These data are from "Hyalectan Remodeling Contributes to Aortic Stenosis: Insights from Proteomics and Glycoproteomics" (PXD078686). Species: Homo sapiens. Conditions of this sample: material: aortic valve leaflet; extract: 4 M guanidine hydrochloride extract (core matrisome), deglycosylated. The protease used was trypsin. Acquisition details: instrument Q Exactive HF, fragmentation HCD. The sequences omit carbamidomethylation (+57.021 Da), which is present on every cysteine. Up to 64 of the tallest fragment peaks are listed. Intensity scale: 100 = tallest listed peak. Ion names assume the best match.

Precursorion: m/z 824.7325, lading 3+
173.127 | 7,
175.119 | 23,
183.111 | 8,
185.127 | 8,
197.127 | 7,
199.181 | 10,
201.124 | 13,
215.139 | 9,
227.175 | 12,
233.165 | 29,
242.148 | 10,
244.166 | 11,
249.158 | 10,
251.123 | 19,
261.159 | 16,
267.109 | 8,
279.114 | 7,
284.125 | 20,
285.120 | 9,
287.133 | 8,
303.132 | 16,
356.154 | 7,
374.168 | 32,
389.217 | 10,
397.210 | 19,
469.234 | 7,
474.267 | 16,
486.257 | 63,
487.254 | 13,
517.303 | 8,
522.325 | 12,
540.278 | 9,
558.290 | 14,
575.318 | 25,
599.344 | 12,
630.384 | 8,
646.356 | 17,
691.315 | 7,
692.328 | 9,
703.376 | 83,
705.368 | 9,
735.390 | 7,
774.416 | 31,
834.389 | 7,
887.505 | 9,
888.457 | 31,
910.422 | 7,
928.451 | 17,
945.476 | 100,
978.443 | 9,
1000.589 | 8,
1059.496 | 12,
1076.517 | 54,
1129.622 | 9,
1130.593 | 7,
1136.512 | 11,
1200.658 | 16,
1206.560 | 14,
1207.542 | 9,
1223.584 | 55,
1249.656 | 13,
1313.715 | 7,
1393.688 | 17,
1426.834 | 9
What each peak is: y10 945.476, y7 703.376, y12 1223.584, y11 1076.517, b4 374.168, y9 888.457, y8 774.416, internal IF-CO 233.165, y5 575.318, y1 175.119, internal FM-CO 251.123, y10-NH3 928.451, y14 1393.688, y6 646.356, internal IF 261.159, y4 474.267, b3 303.132, y12-NH3 1206.560, b6 558.290, b5 487.254, y11-NH3 1059.496, b12 1136.512, internal AGIF 389.217, b6-H2O 540.278, b7 705.368, b3-H2O 285.120, y2-NH3 287.133, internal AL 185.127, b8 834.389, internal FM 279.114, b5-H2O 469.234, b4-H2O 356.154
Suggested sequence: SSQALAFESSAGIFMGNAGATGLER [firm, 99%]
Theoretical neutral mass: 2471.1751 Da
Cleavages seen: 18 of 24
Protein: Collagen alpha-1(XV) chain (COL15A1, P39059)
Order not fixed by the main ion series: S1-Q3, S9-A11, G22-E24